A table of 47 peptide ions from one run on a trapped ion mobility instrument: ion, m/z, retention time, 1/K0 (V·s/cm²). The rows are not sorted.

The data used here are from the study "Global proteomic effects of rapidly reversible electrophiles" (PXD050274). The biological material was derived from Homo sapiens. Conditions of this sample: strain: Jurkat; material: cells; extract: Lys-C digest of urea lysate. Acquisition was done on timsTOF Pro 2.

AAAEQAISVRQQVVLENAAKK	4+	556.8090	26.0	0.839
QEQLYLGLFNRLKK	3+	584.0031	35.7	0.801
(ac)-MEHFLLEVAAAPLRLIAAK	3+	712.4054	56.7	0.949
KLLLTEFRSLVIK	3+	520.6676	37.6	0.833
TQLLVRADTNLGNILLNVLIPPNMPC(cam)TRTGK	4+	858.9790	50.2	1.029
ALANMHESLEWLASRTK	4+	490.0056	35.1	0.773
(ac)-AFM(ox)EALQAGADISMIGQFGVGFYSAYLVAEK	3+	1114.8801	62.9	1.077
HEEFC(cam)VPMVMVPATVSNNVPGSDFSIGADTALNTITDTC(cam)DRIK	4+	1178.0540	47.9	1.035
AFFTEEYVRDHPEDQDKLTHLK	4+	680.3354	28.7	0.903
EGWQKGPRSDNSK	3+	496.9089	13.4	0.778
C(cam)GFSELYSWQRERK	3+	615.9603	29.7	0.820
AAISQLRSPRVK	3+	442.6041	19.8	0.729
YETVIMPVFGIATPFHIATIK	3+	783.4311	49.5	1.031
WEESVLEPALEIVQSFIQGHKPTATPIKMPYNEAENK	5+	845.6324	54.4	1.027
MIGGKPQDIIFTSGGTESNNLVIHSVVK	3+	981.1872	36.4	1.191
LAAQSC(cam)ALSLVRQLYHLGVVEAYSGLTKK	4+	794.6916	49.2	1.014
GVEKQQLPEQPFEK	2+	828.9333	24.9	1.038
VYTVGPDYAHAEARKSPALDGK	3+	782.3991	23.4	0.982
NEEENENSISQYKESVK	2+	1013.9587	22.0	1.136
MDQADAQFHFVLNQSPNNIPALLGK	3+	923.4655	43.2	0.981
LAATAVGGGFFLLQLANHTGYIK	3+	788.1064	48.3	1.033
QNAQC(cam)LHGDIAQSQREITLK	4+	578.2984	25.3	0.860
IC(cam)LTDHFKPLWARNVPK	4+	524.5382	32.5	0.827
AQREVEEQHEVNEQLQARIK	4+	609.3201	23.0	0.865
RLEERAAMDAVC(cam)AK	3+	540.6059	21.3	0.835
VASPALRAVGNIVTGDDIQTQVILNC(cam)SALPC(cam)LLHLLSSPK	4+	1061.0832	54.4	1.235
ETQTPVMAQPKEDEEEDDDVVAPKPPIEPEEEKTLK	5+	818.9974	29.2	1.016
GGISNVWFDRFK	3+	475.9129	36.6	0.736
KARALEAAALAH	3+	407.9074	19.4	0.756
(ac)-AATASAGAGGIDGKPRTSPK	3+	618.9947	19.7	0.897
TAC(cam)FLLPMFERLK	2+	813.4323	44.2	1.093
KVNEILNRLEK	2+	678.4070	24.8	0.975
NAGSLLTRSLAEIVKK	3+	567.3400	36.0	0.839
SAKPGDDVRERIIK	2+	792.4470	19.4	1.012
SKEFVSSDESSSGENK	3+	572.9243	15.9	0.788
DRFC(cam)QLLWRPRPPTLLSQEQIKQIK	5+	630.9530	35.3	0.921
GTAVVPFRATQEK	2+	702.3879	23.8	0.995
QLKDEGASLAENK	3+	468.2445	19.4	0.741
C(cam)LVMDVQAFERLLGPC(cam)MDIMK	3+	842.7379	52.6	0.944
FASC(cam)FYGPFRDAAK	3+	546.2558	32.4	0.799
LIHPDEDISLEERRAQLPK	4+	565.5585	27.5	0.823
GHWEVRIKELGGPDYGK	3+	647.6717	27.6	0.870
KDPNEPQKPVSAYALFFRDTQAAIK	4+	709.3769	36.1	0.998
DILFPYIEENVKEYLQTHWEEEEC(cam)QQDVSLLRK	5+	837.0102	50.3	1.004
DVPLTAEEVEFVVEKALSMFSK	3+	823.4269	45.2	0.981
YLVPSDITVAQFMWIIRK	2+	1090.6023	50.7	1.274
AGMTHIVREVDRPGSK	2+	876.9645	19.2	1.110